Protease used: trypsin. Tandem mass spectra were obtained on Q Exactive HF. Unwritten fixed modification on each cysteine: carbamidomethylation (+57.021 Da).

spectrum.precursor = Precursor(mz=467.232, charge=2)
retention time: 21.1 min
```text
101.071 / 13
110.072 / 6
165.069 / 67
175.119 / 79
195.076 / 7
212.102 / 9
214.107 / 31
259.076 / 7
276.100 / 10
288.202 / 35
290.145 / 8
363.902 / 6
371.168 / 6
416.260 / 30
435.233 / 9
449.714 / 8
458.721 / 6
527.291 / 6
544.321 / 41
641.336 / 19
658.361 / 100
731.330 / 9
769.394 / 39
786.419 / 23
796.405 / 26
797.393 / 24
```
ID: M[Oxidation]QNQQIR
ID confidence: 99%
Modifications: oxidation on M1 | Elemental formula: C36H64N14O13S | Explained intensity: 69% | Bonds covered: 6 of 6 | Precursor neutral mass: 932.449 Da | Order not shown by the fragments: none
Annotated peaks: 101.071 Imm-Q, 175.119 y1, 212.102 b2-CH4SO, 259.076 b2-NH3, 276.100 b2, 288.202 y2, 371.168 int(QNQ), 416.260 y3, 435.233 prec-CH4SO²⁺, 458.721 prec-NH3²⁺, 527.291 y4-NH3, 544.321 y4, 641.336 y5-NH3, 658.361 y5, 769.394 y6-NH3, 786.419 y6